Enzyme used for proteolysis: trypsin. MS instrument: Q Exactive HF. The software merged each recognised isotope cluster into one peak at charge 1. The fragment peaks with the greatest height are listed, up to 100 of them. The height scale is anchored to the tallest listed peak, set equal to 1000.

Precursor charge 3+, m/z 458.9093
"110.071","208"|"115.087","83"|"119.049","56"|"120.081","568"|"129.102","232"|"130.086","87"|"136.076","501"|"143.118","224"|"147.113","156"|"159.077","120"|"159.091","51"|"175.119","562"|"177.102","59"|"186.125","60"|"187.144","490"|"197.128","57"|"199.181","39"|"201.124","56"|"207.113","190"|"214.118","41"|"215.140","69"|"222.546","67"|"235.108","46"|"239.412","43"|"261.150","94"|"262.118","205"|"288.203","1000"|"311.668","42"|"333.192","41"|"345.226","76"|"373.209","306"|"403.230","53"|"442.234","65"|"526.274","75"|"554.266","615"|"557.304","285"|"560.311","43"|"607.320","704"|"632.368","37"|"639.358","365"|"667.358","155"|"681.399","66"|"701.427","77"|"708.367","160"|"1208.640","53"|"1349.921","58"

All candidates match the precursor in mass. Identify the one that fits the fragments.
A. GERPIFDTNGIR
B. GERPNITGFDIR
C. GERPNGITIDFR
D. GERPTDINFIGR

B, i.e. GERPNITGFDIR. Tally of matched b and y ions: 4 for A, 7 for B, 2 for C and 2 for D.

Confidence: confident, 99%
Labelled peaks:
| m/z | ion |
|---|---|
| 175.119 | y1 |
| 288.203 | y2 |
| 403.230 | y3 |
| 607.320 | y5 |
| 708.367 | y6 |
| 554.266 | b5 |
| 667.358 | b6 |
| 159.077 | a2 |
| 526.274 | a5 |
| 639.358 | a6 |
| 187.144 | internal IT-CO |
| 197.128 | internal IT-H2O |
| 215.140 | internal IT |
| 120.081 | imm(F) |